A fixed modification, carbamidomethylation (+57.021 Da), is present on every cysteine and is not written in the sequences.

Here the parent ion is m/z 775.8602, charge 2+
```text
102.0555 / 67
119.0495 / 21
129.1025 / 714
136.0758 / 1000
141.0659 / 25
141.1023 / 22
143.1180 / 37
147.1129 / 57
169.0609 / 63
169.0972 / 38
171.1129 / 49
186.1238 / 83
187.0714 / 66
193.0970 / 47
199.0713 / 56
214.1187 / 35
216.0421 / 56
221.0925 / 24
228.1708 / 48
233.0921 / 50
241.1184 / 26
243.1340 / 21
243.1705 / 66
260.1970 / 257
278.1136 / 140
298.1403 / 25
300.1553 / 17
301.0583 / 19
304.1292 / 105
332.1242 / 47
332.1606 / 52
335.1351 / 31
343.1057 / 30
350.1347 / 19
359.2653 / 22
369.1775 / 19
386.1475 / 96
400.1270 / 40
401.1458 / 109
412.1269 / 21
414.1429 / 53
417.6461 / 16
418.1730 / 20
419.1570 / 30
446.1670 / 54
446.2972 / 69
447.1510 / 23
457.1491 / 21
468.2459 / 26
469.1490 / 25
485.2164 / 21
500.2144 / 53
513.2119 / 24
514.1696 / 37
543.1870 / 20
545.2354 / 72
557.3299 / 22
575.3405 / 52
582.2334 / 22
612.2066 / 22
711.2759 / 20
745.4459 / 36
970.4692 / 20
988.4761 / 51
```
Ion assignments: 260.20 -> y2 +KI | 359.27 -> y3 +V | 446.30 -> y4 +S | 575.34 -> y5 +E | 745.45 -> y7 +GI | 988.48 -> y8 +Y(ph) | 187.07 -> b2 +EG | 350.13 -> b3 +Y | 243.17 -> y2-NH3 | 557.33 -> y5-H2O | 970.47 -> y8-H2O | 169.06 -> b2-H2O | 332.12 -> b3-H2O | 446.17 -> b4-H2O | 447.15 -> b4-NH3 | 545.24 -> b5-H2O | 102.06 -> a1 | 143.12 -> internal-GI-CO | 171.11 -> internal-GI | 186.12 -> internal-NV-CO | 193.10 -> internal-GY-CO | 214.12 -> internal-NV | 221.09 -> internal-GY | 228.17 -> internal-VK | 243.13 -> internal-IE | 278.11 -> internal-YN | 300.16 -> internal-GIE | 301.06 -> internal-Y(ph)G | 335.14 -> internal-GYN | 343.11 -> internal-VY(ph) | 400.13 -> internal-VY(ph)G | 414.14 -> internal-Y(ph)GI | 457.15 -> internal-NVY(ph) | 513.21 -> internal-VY(ph)GI | 514.17 -> internal-NVY(ph)G | 543.19 -> internal-Y(ph)GIE | 136.08 -> Imm-Y | 216.04 -> Imm-Y(ph)
Matches: {"EGYNVY(ph)GIESVKI": "99%"}
Modifications: phosphorylation on Y6; Formula: C67H104N15O25P; Taxon: Mus musculus; Measured neutral mass: 1549.706 Da

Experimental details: Organism(s): Mus musculus. Sample details: method: TMT labelled, phosphopeptide enrichment, LC-MS/MS; extract: phosphotyrosine enrichment. Proteins were proteolysed with trypsin. The spectra were recorded with HCD fragmentation.